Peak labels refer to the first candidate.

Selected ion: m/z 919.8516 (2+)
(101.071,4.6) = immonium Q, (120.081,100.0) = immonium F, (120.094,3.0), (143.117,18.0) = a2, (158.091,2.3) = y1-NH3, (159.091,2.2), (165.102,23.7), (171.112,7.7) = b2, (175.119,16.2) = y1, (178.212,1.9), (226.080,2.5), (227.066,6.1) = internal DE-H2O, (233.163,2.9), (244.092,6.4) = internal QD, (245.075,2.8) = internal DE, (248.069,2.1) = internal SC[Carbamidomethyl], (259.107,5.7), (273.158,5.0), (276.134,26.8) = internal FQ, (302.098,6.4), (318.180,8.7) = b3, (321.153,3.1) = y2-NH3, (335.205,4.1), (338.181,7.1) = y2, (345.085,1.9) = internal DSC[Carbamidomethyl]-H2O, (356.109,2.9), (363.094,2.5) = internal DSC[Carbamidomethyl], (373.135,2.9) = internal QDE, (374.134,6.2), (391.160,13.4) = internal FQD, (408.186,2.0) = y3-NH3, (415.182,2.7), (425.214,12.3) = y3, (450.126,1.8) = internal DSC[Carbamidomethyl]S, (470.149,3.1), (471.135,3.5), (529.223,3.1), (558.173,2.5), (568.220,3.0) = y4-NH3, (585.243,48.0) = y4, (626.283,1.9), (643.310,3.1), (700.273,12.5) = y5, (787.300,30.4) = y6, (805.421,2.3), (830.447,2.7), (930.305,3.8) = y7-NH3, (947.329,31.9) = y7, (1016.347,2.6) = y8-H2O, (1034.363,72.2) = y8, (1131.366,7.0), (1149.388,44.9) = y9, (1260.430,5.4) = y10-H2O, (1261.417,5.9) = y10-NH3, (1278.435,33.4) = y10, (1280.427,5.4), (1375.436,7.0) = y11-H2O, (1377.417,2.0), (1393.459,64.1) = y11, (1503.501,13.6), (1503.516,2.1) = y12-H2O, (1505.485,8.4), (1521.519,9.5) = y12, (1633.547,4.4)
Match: GLFQDEDSC[Carbamidomethyl]SDC[Carbamidomethyl]SYR
Certainty: secure
Modified residues: carbamidomethylation on C9 and carbamidomethylation on C12 | Calculated monoisotopic mass: 1837.6883 Da | Mass error: +0.2 ppm | Cleavages seen: 13 of 14 | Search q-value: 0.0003

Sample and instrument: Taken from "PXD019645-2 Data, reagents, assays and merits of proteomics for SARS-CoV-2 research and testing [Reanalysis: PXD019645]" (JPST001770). The proteins underwent trypsin digestion. The instrument was Orbitrap Fusion Lumos.